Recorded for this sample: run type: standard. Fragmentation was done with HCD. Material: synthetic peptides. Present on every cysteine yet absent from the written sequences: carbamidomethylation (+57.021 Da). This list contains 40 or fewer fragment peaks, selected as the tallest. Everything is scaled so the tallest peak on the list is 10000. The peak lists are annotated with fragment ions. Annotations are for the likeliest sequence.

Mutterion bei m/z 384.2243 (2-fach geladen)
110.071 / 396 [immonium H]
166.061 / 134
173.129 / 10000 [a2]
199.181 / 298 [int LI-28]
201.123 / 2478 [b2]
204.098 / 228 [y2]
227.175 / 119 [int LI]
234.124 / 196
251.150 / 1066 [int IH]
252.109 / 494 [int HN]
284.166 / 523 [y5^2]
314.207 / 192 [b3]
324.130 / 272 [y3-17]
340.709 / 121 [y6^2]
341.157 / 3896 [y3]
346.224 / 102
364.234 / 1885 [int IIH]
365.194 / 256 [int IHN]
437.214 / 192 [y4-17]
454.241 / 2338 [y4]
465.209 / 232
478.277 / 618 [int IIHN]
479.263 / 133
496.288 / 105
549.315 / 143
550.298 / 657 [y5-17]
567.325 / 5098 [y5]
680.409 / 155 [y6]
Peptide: SLIIHNA
Probability correct: 0.99
Could also be: none
Modifications: none | Chemical formula: C34H58N10O10 | Monoisotopic mass: 766.4337 Da | Intensity explained: 97% | Neutral mass: 766.434 Da | Residues whose order the peaks leave open: N6-A7